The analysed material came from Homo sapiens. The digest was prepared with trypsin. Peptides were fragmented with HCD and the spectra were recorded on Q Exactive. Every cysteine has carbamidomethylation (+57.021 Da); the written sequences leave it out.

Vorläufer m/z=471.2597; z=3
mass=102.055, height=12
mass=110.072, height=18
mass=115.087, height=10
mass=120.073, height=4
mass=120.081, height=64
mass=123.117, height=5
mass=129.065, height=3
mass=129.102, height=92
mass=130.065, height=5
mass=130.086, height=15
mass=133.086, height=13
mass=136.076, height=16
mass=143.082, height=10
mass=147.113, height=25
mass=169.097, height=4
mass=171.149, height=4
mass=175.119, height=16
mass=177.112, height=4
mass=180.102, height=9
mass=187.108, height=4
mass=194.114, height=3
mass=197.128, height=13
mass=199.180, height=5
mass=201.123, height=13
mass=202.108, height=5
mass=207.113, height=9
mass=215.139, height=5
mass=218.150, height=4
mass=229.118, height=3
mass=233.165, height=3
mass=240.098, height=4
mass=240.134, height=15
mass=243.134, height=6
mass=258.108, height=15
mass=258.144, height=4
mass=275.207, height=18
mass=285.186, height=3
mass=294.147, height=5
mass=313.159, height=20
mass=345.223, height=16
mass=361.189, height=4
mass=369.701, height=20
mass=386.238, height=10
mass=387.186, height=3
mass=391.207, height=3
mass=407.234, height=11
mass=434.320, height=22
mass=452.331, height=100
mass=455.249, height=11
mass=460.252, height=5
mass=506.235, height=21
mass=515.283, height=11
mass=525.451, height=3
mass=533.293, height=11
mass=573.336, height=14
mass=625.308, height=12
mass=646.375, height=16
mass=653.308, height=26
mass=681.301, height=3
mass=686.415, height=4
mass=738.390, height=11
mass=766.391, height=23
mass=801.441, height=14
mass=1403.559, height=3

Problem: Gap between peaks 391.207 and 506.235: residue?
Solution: With a residue mass of 115.027, aspartate (D) matches the gap of 115.028.

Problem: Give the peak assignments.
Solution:
102.055  imm. E
120.081  imm. F
129.102  y1-H2O
130.086  y1-NH3
147.113  y1
194.114  y3-NH3(2+)
207.113  a2
258.144  y4-H2O(2+)
275.207  y2
386.238  y3-H2O
387.186  EEK internal
391.207  b3
506.235  b4
515.283  y4-H2O
533.293  y4
625.308  a5
646.375  y5
653.308  b5
738.390  a6
766.391  b6

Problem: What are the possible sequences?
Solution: {"SFRDFLLEEKK": "99%"}

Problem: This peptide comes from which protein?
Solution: Inhibitor of Bruton tyrosine kinase (IBTK, Q9P2D0), residues 1203 to 1213.